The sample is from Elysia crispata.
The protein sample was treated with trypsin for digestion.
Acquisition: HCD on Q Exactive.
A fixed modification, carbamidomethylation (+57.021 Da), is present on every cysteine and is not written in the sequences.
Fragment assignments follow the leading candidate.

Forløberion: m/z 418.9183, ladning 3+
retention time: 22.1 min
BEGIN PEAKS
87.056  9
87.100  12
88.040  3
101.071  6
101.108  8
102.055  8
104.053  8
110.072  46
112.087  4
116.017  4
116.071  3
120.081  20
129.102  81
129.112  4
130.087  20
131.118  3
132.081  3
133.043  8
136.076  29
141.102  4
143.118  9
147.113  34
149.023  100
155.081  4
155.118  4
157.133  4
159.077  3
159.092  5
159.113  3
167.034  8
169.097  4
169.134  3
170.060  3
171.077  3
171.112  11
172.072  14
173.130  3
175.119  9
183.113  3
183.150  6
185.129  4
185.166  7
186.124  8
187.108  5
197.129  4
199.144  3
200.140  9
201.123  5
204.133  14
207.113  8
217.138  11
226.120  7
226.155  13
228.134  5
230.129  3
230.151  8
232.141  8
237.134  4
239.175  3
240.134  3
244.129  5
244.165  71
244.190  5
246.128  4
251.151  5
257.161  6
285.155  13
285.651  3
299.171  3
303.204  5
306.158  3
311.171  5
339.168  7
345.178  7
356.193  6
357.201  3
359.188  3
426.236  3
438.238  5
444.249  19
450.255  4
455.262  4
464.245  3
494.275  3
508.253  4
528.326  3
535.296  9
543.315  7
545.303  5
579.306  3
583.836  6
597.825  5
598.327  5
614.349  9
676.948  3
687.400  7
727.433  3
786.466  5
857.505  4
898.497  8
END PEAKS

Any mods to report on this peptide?
No, nothing to report.

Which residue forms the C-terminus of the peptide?
K = lysine.

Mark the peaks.
87.056 N immonium; 88.040 D immonium; 101.108 K immonium; 129.102 y1-H2O; 130.087 y1-NH3; 143.118 a2; 147.113 y1; 171.112 b2; 226.155 y2-H2O; 244.165 y2; 257.161 a3; 285.155 b3; 359.188 y3; 687.400 y6; 786.466 y7; 857.505 y8

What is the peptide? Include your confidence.
IGNLAVVTKDPK
Estimated confidence: firm, 99%
Also possible: none

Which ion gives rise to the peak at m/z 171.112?
mz=171.112; ion=b2; description=the first 2 residues (IG), charge 1+

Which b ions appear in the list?
b2 and b3.

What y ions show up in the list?
y1, y2, y3, y6, y7 and y8.